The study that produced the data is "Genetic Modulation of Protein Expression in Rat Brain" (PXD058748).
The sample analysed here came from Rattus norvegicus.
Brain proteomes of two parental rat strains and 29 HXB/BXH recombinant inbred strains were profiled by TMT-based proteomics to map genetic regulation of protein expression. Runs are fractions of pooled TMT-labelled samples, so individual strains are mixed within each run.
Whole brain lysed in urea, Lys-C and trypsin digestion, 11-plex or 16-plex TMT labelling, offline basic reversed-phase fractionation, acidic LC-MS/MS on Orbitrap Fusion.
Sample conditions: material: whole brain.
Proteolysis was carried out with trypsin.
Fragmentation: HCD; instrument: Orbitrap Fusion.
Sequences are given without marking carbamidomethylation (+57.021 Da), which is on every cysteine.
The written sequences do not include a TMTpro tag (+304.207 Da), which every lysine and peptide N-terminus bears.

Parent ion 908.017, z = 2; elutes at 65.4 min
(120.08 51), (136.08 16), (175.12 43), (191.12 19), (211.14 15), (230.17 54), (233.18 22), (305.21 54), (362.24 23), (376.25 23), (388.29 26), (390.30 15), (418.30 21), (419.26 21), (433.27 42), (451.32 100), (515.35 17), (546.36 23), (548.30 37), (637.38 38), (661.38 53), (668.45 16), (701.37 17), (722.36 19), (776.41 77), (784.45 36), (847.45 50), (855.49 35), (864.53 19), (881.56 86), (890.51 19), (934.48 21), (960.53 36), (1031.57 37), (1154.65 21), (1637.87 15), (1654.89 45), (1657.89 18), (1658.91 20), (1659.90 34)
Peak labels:
mz,ion
451.32,y1 +K
637.38,y3 +GE
784.45,y4 +F
855.49,y5 +A
1154.65,y8 +DAI
362.24,b1 +G
433.27,b2 +A
546.36,b3 +L
661.38,b4 +D
776.41,b5 +D
847.45,b6 +A
960.53,b7 +I
1031.57,b8 +A
120.08,immonium F
305.21,tag ion
Possible sequences: {"GALDDAIAFGEK": 0.90}
Modifications: only the fixed ones; Molecular formula: C69[13C]14H133N15[15N]4O25; Monoisotopic mass: 1814.0071 Da; Cleavages seen: 10 of 11; From protein: Inactive tyrosine-protein kinase PEAK1 (Peak1, D4A563); Location: 1116-1127